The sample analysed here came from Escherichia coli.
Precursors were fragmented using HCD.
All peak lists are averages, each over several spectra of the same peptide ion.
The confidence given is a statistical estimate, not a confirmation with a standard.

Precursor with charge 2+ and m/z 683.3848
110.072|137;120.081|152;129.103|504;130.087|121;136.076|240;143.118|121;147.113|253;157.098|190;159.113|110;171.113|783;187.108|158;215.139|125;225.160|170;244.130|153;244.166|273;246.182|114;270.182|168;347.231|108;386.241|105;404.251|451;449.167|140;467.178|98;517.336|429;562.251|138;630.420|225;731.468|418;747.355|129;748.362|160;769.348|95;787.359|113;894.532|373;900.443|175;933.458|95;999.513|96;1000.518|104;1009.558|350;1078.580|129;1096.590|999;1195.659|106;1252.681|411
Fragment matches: y1-H2O at 129.103, y1-NH3 at 130.087, immonium Y at 136.076, a2 at 143.118, y1 at 147.113, internal-GV at 157.098, internal-VS-CO at 159.113, b2 at 171.113, internal-VS at 187.108, internal-TI at 215.139, internal-GVS at 244.130, y2 at 246.182, b3 at 270.182, y3 at 347.231, y4-H2O at 386.241, y4 at 404.251, internal-SDYT at 467.178, y5 at 517.336, y6 at 630.420, y7 at 731.468, y8 at 894.532, y9 at 1009.558, y10-H2O at 1078.580, y10 at 1096.590, y11 at 1195.659, y12 at 1252.681
Potential peptides:
* IGVSDYTILGTVK (99%)
Calculated monoisotopic mass: 1364.7551 Da
Matched intensity: 79%
Backbone bonds with an ion: 12 of 12
Stretches of unproven order: none